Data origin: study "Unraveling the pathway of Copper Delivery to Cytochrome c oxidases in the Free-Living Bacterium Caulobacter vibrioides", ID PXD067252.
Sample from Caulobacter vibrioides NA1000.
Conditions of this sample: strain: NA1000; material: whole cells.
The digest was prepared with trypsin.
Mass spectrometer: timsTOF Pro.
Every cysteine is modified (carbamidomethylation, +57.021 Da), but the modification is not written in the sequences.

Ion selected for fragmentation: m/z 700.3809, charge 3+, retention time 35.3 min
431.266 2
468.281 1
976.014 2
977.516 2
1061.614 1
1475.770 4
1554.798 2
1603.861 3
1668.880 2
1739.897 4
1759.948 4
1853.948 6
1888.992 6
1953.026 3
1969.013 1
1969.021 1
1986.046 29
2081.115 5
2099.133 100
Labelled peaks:
431.266: y4
1061.614: y9
1475.770: y13
1603.861: y14 +K
1759.948: y16 +GV
1888.992: y17 +E
1986.046: y18 +P
1668.880: b15
1739.897: b16 +A
1853.948: b17 +N
1953.026: b18 +V
1969.021: y18-NH3
2099.133: prec
Possible sequences:
* LPEGVKPAMDRDFVIANVK, probability 99%
Mods: none; Molecular formula: C94H155N25O27S; Theoretical neutral mass: 2098.1245 Da; Explained intensity: 93%; Bonds covered: 10 of 18; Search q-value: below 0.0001; Measured neutral mass: 2098.121 Da; Residues whose order the peaks leave open: G4-V5, P7-D10, R11-I15